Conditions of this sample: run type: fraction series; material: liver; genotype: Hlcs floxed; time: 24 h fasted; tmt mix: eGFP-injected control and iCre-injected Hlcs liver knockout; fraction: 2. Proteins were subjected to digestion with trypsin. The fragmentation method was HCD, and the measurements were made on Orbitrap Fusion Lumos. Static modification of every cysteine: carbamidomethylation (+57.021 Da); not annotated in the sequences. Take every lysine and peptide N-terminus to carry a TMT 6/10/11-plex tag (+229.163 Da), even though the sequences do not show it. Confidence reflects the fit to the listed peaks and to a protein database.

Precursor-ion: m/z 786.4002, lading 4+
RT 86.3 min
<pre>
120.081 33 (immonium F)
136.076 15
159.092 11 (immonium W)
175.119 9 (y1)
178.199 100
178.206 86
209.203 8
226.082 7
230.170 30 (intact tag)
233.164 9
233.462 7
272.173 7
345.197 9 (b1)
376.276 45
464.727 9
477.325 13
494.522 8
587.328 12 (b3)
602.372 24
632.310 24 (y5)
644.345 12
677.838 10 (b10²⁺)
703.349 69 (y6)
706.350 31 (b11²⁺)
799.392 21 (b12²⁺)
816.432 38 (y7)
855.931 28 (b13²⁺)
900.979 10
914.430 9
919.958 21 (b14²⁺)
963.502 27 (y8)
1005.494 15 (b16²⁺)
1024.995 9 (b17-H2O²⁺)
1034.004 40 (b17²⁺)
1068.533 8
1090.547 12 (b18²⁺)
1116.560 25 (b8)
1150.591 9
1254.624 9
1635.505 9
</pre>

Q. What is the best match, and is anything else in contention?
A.
  DLEEETGLHTGWIQNGGLFIASNQQR - almost certain

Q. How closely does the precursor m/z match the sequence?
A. Theoretical m/z = 786.3993, thus error = +1.1 ppm.